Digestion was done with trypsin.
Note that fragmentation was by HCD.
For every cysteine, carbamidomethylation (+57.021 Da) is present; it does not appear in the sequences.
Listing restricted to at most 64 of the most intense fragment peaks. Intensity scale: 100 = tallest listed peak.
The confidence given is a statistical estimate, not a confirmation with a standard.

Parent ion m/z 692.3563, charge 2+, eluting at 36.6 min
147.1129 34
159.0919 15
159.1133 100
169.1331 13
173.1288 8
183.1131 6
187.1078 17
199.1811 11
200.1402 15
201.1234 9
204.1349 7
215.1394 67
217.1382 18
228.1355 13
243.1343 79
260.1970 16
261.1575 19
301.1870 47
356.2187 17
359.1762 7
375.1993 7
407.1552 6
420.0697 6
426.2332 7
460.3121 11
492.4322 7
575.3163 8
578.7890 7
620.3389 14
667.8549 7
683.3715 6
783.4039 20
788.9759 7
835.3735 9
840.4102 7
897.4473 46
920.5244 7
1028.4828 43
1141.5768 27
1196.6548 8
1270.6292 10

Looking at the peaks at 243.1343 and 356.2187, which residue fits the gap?
They sit 113.0844 apart, and that matches leucine or isoleucine (L/I) (residue mass 113.0841).

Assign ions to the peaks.
147.1129: y1; 173.1288: int SL-CO; 183.1131: int SL-H2O; 201.1234: int SL; 215.1394: a2; 243.1343: b2; 260.1970: y2; 356.2187: b3; 359.1762: int LMN; 460.3121: y4; 620.3389: y5; 783.4039: y6; 897.4473: y7; 1028.4828: y8; 1141.5768: y9; 1270.6292: y10

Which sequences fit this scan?
* LELMNYCSLLK, 99%